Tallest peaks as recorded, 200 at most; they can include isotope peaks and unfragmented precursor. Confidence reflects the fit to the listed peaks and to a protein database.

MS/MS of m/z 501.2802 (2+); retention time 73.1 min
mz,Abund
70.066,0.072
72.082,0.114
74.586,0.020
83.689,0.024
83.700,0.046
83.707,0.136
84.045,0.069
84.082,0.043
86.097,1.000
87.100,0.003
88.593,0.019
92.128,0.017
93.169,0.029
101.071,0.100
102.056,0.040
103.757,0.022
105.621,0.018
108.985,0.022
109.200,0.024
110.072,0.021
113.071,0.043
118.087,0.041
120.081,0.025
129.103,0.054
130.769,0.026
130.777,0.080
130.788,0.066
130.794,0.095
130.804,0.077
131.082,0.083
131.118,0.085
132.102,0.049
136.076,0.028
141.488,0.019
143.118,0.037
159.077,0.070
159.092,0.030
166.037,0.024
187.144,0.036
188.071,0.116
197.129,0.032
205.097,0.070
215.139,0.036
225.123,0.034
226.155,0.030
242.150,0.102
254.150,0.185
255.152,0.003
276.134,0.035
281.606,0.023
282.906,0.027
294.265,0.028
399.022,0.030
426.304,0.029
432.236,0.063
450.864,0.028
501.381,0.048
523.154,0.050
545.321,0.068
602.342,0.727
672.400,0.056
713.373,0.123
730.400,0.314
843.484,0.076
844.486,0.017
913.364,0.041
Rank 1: GTLQGIRAW, probability 0.99
Modifications: none
Precursor mass error: +0.4 ppm
Backbone bonds with an ion: 7 of 8
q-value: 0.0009
Fragment annotation: 86.097 [imm(L/I)], 602.342 [y5], 730.400 [y6], 254.150 [b3-H2O], 713.373 [y6-NH3], 242.150 [LQ internal], 101.071 [imm(Q)], 131.082 [a2], 843.484 [y7], 159.077 [b2], 205.097 [y1], 84.045 [imm(Q-NH3)], 545.321 [y4], 432.236 [y3], 215.139 [TL internal], 187.144 [TL-CO internal], 276.134 [y2], 197.129 [TL-H2O internal], 159.092 [imm(W)], 844.486 [y7 13C], 87.100 [imm(L/I) 13C], 255.152 [b3-H2O 13C]

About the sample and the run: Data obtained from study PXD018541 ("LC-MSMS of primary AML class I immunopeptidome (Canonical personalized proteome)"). Source organism: Homo sapiens. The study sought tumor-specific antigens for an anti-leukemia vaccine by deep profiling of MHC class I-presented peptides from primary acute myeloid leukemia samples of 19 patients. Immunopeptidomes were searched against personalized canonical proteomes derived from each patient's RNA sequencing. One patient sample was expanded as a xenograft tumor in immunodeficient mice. About 98 million thawed leukemic blasts were snap-frozen. MHC class I peptides were immunopurified and analysed by label-free LC-MS/MS on a Q Exactive HF, mostly in two technical replicates per sample. Recorded for this sample: material: leukemic blasts; clinical group: acute myeloid leukemia; extract: MHC class I peptides. There was no protease digestion in this experiment. The measurements were made on Q Exactive HF.